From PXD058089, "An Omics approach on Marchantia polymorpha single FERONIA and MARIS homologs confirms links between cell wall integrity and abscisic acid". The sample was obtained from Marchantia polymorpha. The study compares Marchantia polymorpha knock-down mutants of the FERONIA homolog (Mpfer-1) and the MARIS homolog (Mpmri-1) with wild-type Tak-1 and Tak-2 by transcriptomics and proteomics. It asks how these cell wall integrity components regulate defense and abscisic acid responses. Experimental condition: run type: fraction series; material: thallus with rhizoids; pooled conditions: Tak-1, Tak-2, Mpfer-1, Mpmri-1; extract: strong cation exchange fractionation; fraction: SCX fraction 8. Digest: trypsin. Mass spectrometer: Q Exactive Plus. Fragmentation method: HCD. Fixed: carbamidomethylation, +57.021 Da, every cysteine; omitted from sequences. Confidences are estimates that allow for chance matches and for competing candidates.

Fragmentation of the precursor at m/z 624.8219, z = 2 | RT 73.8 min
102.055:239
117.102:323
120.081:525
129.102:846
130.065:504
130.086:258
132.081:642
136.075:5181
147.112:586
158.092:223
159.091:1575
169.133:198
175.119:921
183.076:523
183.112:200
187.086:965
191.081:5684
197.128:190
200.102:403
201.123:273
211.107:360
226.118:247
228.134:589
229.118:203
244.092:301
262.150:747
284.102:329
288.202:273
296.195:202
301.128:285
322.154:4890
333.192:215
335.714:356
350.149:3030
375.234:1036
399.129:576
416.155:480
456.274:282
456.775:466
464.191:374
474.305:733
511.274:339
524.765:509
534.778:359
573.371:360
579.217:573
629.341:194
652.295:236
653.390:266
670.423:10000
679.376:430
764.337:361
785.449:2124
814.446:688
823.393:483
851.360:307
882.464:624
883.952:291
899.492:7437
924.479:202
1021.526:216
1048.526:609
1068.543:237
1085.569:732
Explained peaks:
y1: 175.12
y2: 262.15
y3: 375.23
y4: 474.31
y5: 573.37
y6: 670.42
y6^2: 335.71
y7: 785.45
y8: 899.49
y9: 1085.57
b2: 350.15
b3: 464.19
b4: 579.22
y1-NH3: 158.09
y6-NH3: 653.39
y8-NH3: 882.46
y9-NH3: 1068.54
y9-NH3^2: 534.78
a2: 322.15
int PV-CO: 169.13
int LS-H2O: 183.11
int PV: 197.13
int LS: 201.12
int PVV: 296.20
int WN: 301.13
int WND: 416.16
Imm-Y: 136.08
Imm-W: 159.09
First choice: YWNDPVVLSR
ID confidence: 99%
Mods: none; Cleavages seen: 9 of 9; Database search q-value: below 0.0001; Species: Marchantia polymorpha; Precursor neutral mass: 1247.629 Da; Order not shown by the fragments: none